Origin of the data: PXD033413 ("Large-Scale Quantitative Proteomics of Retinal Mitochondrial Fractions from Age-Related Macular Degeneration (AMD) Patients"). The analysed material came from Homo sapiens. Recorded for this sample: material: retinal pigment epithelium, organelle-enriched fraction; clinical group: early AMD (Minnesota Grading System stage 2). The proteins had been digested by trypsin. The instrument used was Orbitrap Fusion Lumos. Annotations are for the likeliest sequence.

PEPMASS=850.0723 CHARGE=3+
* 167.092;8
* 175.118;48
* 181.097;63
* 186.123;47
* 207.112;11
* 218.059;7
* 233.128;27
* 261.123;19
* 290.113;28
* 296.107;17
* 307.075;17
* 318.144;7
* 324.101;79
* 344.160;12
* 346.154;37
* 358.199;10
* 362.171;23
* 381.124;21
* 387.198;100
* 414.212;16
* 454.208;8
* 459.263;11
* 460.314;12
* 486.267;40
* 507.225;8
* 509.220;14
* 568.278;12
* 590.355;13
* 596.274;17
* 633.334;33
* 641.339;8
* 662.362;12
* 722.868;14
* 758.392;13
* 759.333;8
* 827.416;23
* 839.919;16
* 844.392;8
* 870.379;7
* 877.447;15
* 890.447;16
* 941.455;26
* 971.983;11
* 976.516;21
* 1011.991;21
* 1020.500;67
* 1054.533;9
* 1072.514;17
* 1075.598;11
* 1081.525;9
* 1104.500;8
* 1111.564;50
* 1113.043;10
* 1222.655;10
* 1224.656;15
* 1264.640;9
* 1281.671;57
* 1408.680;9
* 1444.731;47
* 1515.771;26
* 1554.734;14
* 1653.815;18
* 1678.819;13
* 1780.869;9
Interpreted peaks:
| m/z | ion |
|---|---|
| 175.118 | y1 +R |
| 387.198 | y3 +PD |
| 486.267 | y4 +V |
| 633.334 | y5 +F |
| 827.416 | y6 +H[+57.0215] |
| 414.212 | y6^2 |
| 941.455 | y7 +N |
| 1054.533 | y8 +L |
| 1111.564 | y9 +G |
| 1224.656 | y10 +L |
| 1281.671 | y11 +G |
| 641.339 | y11^2 |
| 1444.731 | y12 +Y |
| 722.868 | y12^2 |
| 1515.771 | y13 +A |
| 758.392 | y13^2 |
| 1678.819 | y14 +Y |
| 839.919 | y14^2 |
| 890.447 | y15^2 +T |
| 971.983 | y16^2 +Y |
| 1020.500 | y17^2 +P |
| 1113.043 | y19^2 +GK |
| 324.101 | b2 +YC[+57.0215] |
| 381.124 | b3 +G |
| 509.220 | b4 +K |
| 870.379 | b7 +PYT |
| 1104.500 | b9 +YA |
| 1081.525 | b18^2 |
| 1264.640 | y11-17 |
| 1011.991 | y17-17^2 |
| 1072.514 | b18-18^2 |
| 296.107 | a2 |
| 844.392 | p-17^3 |
| 186.123 | internal GK |
| 218.059 | internal C[+57.0215]G |
| 233.128 | internal PY-28 |
| 261.123 | internal PY |
| 344.160 | internal PYT-18 |
| 346.154 | internal C[+57.0215]GK |
| 362.171 | internal PYT |
| 596.274 | internal PYTYA |
| 759.333 | internal PYTYAY |
Rank 1: YC[+57.0215]GKPYTYAYGLGLNH[+57.0215]FVPDR
P(correct): 90%
Chemical formula: C118H166N30O32S; Monoisotopic mass: 2547.2005 Da; Organism: Homo sapiens